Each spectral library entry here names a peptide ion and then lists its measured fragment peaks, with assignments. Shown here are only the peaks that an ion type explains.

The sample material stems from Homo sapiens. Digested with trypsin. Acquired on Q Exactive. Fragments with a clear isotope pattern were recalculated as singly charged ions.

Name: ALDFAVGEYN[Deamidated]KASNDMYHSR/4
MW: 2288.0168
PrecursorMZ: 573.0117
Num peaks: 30
171.112 6 int. AV
175.119 20 y1
185.128 36 b2
187.071 11 int. GE
191.118 11 int. FA-28
219.112 19 int. FA
229.117 8 int. LD
235.107 100 int. DF-28
244.128 26 int. N[Deamidated]K
262.152 13 y2
263.102 90 int. DF
286.139 10 int. VGE
300.155 23 b3
334.139 62 int. DFA
357.177 5 int. AVGE
399.208 26 y3
407.193 15 int. YN[Deamidated]K
562.272 15 y4
653.778 5 y11-17(2+)
693.310 23 y5
808.346 16 y6
827.846 10 y14-18(2+)
922.393 12 y7
1009.415 26 y8
1080.452 58 y9
1208.548 33 y10
1323.577 57 y11
1486.632 29 y12
1672.695 73 y14
1771.776 18 y15
Match confidence: very likely